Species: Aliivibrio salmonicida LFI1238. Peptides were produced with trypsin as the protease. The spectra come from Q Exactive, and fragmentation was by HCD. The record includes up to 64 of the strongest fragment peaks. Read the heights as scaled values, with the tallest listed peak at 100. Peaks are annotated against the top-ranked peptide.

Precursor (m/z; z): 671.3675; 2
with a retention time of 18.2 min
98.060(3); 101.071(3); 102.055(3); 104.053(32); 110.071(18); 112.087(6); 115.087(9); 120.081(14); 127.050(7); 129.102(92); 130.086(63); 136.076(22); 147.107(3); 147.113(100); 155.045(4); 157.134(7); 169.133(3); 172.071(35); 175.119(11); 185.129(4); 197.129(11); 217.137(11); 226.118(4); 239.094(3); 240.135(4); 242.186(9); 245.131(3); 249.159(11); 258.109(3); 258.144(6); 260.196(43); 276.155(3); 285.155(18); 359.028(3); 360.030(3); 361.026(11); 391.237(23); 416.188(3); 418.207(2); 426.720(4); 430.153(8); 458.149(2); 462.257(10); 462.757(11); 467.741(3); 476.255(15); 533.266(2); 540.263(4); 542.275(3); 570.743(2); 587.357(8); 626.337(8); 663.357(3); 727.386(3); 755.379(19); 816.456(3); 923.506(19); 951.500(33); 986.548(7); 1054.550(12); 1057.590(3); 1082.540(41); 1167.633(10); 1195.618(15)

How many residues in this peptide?
Length: 12 residues.

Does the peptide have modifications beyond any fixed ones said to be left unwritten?
No, none to report.

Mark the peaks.
immonium E: 102.055
immonium M: 104.053
immonium R-NH3: 112.087
y1-H2O: 129.102
y1-NH3: 130.086
y1: 147.113
b2-NH3: 155.045
int. LA-CO: 157.134
int. PV-CO: 169.133
b2: 172.071
int. LA: 185.129
int. PV: 197.129
int. ML-CO: 217.137
y2-H2O: 242.186
int. ML: 245.131
y2: 260.196
b3: 285.155
y3: 391.237
b8-NH3^2+: 418.207
b8^2+: 426.720
b9-NH3^2+: 467.741
b9^2+: 476.255
b10-NH3^2+: 533.266
y5: 587.357
b6: 626.337
a7: 727.386
b7: 755.379
a9: 923.506
b9: 951.500
y8: 986.548
a10: 1054.550
y9: 1057.590
b10: 1082.540
a11: 1167.633
b11: 1195.618

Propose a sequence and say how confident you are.
GNLANREPVMLK
Estimated confidence: very strong, 99%

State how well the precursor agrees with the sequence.
We calculate m/z 671.3690, so the error is -2.2 ppm.